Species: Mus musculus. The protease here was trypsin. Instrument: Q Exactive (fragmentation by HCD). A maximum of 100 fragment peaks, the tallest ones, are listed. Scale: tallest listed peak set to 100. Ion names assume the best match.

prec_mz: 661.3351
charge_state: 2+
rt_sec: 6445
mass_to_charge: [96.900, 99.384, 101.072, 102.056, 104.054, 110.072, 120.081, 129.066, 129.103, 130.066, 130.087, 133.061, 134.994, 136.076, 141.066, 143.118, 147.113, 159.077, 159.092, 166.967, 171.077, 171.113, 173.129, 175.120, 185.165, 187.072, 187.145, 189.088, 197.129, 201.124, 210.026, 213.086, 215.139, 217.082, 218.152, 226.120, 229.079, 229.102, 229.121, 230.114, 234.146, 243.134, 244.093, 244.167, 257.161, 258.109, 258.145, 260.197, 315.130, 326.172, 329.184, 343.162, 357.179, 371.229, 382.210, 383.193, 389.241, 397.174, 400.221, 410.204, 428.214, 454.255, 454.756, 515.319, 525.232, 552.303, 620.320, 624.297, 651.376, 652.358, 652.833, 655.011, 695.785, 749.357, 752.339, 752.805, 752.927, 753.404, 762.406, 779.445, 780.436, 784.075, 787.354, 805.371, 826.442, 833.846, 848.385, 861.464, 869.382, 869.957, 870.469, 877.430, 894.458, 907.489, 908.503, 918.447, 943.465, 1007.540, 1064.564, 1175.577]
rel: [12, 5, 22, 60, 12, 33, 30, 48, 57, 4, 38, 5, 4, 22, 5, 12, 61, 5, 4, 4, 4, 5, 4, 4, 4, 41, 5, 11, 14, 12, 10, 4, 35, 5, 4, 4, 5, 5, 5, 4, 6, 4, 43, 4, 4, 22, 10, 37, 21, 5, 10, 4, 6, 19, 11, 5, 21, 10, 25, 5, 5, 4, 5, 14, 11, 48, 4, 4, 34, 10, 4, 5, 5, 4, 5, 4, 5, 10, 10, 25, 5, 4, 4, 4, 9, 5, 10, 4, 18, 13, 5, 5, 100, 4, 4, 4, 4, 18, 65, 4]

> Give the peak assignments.
y1 147.11
y2 260.20
y3 389.24
y4 552.30
y5 651.38
y7 894.46
y8 1007.54
y9 1064.56
b2 129.07
b3 258.11
b4 315.13
b5 428.21
y1-H2O 129.10
y1-NH3 130.09
y3-H2O 371.23
y6-NH3 762.41
y7-NH3 877.43
b5-H2O 410.20
b6-H2O 525.23
a2 101.07
a3 230.11
a5 400.22
int. GL-CO 143.12
int. GE-CO 159.08
int. GL 171.11
int. GE 187.07
int. LD-CO 201.12
int. EL-CO 215.14
int. LD 229.12
int. EL 243.13
int. DQ 244.09
int. DQV 343.16
int. LDQ 357.18
Imm-E 102.06
Imm-Y 136.08

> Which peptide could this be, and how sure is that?
AGEGLDQVYELK
Match confidence: almost certain, 99%

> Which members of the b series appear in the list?
b2, b3, b4 and b5.

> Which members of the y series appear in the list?
y1, y2, y3, y4, y5, y7, y8 and y9.